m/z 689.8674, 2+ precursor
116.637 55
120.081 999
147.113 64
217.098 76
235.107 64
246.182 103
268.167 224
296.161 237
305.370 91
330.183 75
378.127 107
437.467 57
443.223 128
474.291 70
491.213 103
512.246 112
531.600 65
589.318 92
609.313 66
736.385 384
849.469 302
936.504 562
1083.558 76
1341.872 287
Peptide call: (-17.03)-QAIFSLFDDIVK, 99%
Error: +1.6 ppm
Explained intensity: 84%
Cleavages seen: 8 of 11
Precursor neutral mass: 1377.720 Da
Peak identities: [(147.11, "y1+"), (246.18, "y2+"), (474.29, "y4+"), (589.32, "y5+"), (736.39, "y6+"), (849.47, "y7+"), (936.50, "y8+"), (1083.56, "y9+"), (296.16, "b3+"), (443.22, "b4+"), (512.25, "b5-H2O+"), (268.17, "a3+"), (217.10, "internal FS-H2O"), (235.11, "internal FS"), (378.13, "internal FDD"), (491.21, "internal LFDD"), (120.08, "Imm-F")]

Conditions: Organism of origin: Verticillium dahliae JR2. Digestion protease: trypsin. Analysis was carried out on Q Exactive HF. Processing: isotope clusters collapsed and converted to charge 1; other peaks left as measured.